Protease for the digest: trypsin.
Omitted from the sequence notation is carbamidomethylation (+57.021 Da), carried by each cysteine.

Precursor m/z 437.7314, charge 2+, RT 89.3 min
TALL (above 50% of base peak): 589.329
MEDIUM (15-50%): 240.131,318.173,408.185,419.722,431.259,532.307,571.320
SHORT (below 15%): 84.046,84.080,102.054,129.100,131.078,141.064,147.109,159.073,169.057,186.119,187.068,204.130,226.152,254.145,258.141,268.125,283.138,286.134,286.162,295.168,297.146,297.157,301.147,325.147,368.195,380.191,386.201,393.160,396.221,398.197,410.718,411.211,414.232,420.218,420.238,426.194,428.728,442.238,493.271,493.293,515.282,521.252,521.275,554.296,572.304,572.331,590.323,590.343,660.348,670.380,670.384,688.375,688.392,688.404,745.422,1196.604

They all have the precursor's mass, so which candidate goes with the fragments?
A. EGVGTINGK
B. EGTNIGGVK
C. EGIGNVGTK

(A)

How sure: firm
What each peak is:
* 318.17 = y3
* 431.26 = y4
* 532.31 = y5
* 589.33 = y6
* 295.17 = y6(2+)
* 688.40 = y7
* 745.42 = y8
* 187.07 = b2
* 286.13 = b3
* 129.10 = y1-18
* 301.15 = y3-17
* 414.23 = y4-17
* 515.28 = y5-17
* 571.32 = y6-18
* 572.30 = y6-17
* 286.16 = y6-18(2+)
* 670.38 = y7-18
* 268.13 = b3-18
* 325.15 = b4-18
* 426.19 = b5-18
* 102.05 = a1
* 159.07 = a2
* 258.14 = a3
* 428.73 = prec-18(2+)
* 386.20 = internal-GTIN
* 84.08 = K-17 immonium